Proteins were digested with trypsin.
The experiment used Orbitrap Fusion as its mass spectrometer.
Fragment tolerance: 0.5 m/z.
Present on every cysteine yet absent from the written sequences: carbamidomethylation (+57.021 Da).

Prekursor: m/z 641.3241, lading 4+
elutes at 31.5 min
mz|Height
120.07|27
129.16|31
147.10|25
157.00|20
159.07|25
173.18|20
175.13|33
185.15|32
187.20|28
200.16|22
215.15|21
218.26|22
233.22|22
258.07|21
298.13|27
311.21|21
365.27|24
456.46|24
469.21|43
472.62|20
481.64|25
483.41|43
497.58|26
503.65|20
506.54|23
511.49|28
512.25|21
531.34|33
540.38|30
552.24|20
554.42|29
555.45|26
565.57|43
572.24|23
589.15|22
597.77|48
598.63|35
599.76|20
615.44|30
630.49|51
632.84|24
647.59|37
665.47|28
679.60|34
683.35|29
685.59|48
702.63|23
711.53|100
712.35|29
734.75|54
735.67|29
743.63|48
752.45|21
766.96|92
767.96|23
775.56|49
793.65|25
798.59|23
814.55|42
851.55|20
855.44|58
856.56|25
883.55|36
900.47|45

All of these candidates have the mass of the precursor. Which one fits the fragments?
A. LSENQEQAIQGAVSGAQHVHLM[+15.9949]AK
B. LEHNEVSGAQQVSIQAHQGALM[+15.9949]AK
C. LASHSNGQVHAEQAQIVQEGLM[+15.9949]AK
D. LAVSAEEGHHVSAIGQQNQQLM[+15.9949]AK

A, LSENQEQAIQGAVSGAQHVHLM[+15.9949]AK. The number of matched b and y ions is 14 for A, 8 for B, 7 for C and 8 for D.

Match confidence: firm, 99%
Annotated peaks: y1-H2O (129.16) | y1 (147.10) | a2 (173.18) | y2-H2O (200.16) | y2 (218.26) | y3 (365.27) | y10^2+ or b5-H2O (554.42) | b5 (572.24) | y11^2+ (597.77) | y5 (615.44) | y12^2+ (647.59) | b6-H2O or y13^2+ (683.35) | y14^2+ (711.53) | y15^2+ (775.56) | y7 (851.55) | b8 (900.47)